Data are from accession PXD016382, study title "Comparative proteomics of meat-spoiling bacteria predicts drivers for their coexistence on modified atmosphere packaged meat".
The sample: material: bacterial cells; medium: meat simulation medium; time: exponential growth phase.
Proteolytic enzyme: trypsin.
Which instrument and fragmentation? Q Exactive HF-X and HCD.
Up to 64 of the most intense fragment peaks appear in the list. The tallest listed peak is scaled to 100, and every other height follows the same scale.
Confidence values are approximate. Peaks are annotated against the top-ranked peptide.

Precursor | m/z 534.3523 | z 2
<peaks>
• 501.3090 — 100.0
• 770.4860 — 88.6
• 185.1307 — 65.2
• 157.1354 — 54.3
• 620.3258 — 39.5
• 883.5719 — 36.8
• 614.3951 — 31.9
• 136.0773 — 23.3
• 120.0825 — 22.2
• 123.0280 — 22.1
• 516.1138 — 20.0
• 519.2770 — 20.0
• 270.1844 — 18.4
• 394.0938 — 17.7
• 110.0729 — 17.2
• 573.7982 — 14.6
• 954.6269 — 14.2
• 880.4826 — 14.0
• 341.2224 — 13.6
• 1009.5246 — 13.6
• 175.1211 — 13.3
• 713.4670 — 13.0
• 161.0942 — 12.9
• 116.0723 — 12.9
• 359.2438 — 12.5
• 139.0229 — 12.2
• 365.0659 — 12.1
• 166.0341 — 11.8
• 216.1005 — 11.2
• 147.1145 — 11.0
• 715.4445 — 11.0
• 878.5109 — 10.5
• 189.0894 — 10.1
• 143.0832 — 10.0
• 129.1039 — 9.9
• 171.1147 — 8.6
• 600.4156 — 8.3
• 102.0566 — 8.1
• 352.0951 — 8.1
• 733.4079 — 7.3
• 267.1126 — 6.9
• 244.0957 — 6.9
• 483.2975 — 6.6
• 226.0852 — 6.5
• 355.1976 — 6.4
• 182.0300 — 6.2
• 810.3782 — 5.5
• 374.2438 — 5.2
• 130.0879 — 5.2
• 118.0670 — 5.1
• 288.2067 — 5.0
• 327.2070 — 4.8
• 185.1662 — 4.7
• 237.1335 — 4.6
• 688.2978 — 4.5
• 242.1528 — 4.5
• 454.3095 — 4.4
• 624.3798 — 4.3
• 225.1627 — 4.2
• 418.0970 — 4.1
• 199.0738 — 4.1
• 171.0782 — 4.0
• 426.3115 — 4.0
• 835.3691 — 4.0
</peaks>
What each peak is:
501.3090: y5
770.4860: y8
185.1307: b2
157.1354: a2
883.5719: y9
614.3951: y6
270.1844: internal IGV
341.2224: internal AIGV
713.4670: y7
147.1145: y1
129.1039: y1-H2O
171.1147: internal IG
483.2975: y5-H2O
130.0879: y1-NH3
242.1528: y5-H2O 2+
454.3095: b5
426.3115: a5
Best hit: IAIGVIPSGLK 99%
PTMs: none; Chemical formula: C50H90N12O13; Mass error: +14.1 ppm; Explained intensity: 48%; Backbone bonds with an ion: 6 of 10; Protein's organism: Leuconostoc gelidum; Measured neutral mass: 1066.690 Da